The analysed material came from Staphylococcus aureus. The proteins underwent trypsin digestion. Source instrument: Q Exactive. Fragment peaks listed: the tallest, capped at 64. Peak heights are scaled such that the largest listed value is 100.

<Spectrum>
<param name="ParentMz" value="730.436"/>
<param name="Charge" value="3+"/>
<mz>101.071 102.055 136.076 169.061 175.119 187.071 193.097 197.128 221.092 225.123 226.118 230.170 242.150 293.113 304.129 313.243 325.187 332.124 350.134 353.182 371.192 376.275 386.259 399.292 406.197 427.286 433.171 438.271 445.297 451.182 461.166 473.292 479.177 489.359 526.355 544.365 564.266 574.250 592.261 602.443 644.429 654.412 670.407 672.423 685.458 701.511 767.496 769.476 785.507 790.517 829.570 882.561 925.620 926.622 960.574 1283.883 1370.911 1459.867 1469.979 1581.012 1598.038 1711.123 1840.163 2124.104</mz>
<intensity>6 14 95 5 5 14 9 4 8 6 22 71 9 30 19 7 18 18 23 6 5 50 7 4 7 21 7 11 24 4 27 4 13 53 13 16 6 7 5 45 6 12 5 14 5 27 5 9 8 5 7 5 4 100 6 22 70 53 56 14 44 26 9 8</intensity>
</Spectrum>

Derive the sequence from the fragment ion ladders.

For precursor m/z 730.436 and charge 3+: neutral mass 2188.286 Da.

y ladder as read from the C-terminus, with water plus a proton (19.018) as the base:
y1 376.275: +357.257 = K(+229.16)
y2 489.359: +113.084 = L/I
y3 602.443: +113.084 = L/I
y4 701.511: +99.068 = V
y5 829.570: +128.059 = Q
y6 926.622: +97.052 = P
y7 1283.883: +357.261 = K(+229.16)
y8 1370.911: +87.028 = S
y9 1469.979: +99.068 = V
y10 1598.038: +128.059 = Q
y11 1711.123: +113.085 = L/I
y12 1840.163: +129.040 = E
Remaining mass between the last y ion and MH+: 349.13 = a gap (could be W + Y, in either order)

Here is the b series, read from the N-terminus and starting from a proton (1.007):
b ion 187.071: +186.064 = a gap (could be W, or A + D, or E + G, in either order)
b ion 350.134: +163.063 = Y
b ion 479.177: +129.043 = E
b ion 592.261: +113.084 = L/I

These singly charged ions give only part of the sequence: [186.064 Da]YELQVSK(tmt)PQVLLK(tmt). I and L are not distinguished.

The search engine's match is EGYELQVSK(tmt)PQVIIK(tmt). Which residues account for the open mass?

186.064 Da is EG, whose residues add up to 186.064.
The whole peptide comes to 2188.287 Da, against 2188.286 measured.

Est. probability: 0.99
Fragment annotation: y6 at 926.622, imm Y at 136.076, whole tag at 230.170, y8 at 1370.911, y9 at 1469.979, y2 at 489.359, y1 at 376.275, y3 at 602.443, y10 at 1598.038, int(YE) at 293.113, y4 at 701.511, b4-H2O at 461.166, y11 at 1711.123, int(SK(tmt)) at 445.297, b3 at 350.134, int(PQ) at 226.118, y7 at 1283.883, int(SK(tmt)-H2O) at 427.286, int(PQV) at 325.187, b3-H2O at 332.124, int(VSK(tmt)) at 544.365, b2 at 187.071, int(QVSK(tmt)) at 672.423, a1 at 102.055, y10-NH3 at 1581.012, b4 at 479.177, int(VSK(tmt)-H2O) at 526.355, int(PQVI) at 438.271, int(LQ) at 242.150, y12 at 1840.163, int(GY-CO) at 193.097, int(GY) at 221.092, y5 at 829.570, int(YEL) at 406.197, b5-H2O at 574.250, int(ELQ-H2O) at 353.182, imm Q at 101.071, a5 at 564.266, int(SK(tmt)PQ) at 670.407, b5 at 592.261, b2-H2O at 169.061, int(ELQ) at 371.192, y10-H2O^2 at 790.517, a4 at 451.182